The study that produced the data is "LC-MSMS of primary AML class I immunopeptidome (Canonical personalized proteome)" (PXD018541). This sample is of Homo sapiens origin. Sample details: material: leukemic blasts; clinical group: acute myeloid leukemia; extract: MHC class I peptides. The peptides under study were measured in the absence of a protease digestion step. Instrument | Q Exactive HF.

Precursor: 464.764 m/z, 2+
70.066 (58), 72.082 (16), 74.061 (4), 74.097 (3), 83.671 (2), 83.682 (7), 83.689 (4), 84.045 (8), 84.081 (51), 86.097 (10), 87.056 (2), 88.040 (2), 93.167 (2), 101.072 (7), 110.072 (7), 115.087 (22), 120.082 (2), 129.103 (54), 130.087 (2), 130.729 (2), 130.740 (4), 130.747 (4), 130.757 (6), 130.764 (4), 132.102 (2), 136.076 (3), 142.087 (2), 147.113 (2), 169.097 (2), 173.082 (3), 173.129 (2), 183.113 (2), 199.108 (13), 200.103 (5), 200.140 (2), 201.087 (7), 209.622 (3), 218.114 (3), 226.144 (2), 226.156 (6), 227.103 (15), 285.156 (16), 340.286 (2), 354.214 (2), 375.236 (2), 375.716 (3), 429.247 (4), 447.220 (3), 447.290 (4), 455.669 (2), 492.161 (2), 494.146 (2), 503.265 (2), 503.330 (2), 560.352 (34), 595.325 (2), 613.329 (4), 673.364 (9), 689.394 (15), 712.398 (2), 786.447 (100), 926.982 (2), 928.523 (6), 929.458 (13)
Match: AAPEGKRSL, probability 99%
Modifications: none
Molecular formula: C39H69N13O13
Monoisotopic mass: 927.5138 Da
Share of listed intensity explained: 58%
Bonds covered: 7 of 8
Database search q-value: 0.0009
Protein: EP300-interacting inhibitor of differentiation 1 (EID1, Q9Y6B2)
Position in protein: 67-75
Protein's organism: Homo sapiens
Neutral mass: 927.513 Da
Residues the ladder does not order: R7-S8
Marked peaks: y1 = 132.102, y3 = 375.236, y4 = 503.330, y5 = 560.352, y6 = 689.394, y7 = 786.447, y8++ = 429.247, a2 = 115.087, precursor = 928.523, int. AP = 169.097, int. PE-CO = 199.108, int. PE = 227.103, immonium P = 70.066, immonium E-H2O = 84.045, immonium K-NH3 = 84.081, immonium L/I = 86.097